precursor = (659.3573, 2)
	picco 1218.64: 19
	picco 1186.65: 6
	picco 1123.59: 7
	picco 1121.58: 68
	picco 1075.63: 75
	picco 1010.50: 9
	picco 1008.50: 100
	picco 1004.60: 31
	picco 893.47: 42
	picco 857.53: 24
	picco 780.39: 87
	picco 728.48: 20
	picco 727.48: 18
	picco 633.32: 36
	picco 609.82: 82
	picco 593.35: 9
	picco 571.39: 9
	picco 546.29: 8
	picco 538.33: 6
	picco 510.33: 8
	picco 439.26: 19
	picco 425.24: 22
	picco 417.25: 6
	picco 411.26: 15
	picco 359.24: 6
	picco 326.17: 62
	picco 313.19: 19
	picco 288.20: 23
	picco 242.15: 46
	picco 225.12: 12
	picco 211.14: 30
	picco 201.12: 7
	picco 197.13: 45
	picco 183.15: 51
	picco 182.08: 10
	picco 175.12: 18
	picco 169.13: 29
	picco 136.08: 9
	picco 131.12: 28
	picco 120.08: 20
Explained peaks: y1 175.12 | y2 288.20 | y3 417.25 | y4 546.29 | y5 633.32 | y6 780.39 | y7 893.47 | y8 1008.50 | y9 1121.58 | y10 1218.64 | y10^2+ 609.82 | b2 197.13 | b4 425.24 | b5 538.33 | a2 169.13 | a5 510.33 | int. PL-CO 183.15 | int. PL 211.14 | int. PLD 326.17 | int. PLDI 439.26 | immonium F 120.08
Ranking:
1. VPLDIFSEEIR: weak
2. VPIDIFSEEIR: weak
I/L variants: identical fragment masses.
Precursor neutral mass: 1316.700 Da

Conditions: Source organism: Mus musculus. Conditions of this sample: material: brain. The digesting enzyme was trypsin. Note that the instrument was Q Exactive.